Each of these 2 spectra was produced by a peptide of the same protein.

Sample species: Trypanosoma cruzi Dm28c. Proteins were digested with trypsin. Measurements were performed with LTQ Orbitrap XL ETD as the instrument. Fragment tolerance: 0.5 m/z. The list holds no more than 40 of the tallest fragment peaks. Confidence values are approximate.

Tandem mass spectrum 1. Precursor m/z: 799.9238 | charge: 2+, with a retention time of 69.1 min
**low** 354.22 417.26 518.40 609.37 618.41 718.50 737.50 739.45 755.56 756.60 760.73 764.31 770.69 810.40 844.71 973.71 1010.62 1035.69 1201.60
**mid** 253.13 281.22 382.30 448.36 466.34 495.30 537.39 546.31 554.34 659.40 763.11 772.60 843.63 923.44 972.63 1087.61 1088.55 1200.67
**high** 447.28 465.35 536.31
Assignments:
* 417.26 = y3
* 546.31 = y4
* 659.40 = y5
* 772.60 = y6
* 843.63 = y7
* 972.63 = y8
* 1087.61 = y9
* 1200.67 = y10
* 755.56 = y6-NH3
* 382.30 = b4-NH3
* 495.30 = b5-NH3
* 609.37 = b6-H2O
* 739.45 = b7-NH3
* 810.40 = b8-NH3
* 923.44 = b9-NH3
* 844.71 = y7 13C
* 973.71 = y8 13C
* 1088.55 = y9 13C
* 1201.60 = y10 13C
Peptide call: QGNVLDEALLELER
Confidence: near certain, 99%

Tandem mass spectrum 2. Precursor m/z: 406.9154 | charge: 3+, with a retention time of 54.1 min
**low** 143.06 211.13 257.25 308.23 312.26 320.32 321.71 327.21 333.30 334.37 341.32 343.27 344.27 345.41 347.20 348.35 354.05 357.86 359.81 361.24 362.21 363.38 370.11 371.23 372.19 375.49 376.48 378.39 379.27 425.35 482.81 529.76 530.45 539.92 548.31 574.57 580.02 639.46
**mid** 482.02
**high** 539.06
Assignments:
* 425.35 = y3
* 320.32 = y5++
* 482.02 = y8++
* 321.71 = y8+++
* 539.06 = y9++
* 359.81 = y9+++
* 574.57 = y10++
* 143.06 = b2
* 257.25 = b3
* 354.05 = b4
Peptide call: AANPLLTILHR
Confidence: near certain, 99%

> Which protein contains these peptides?
SAM domain-containing protein (TCDM_00291, V5C230).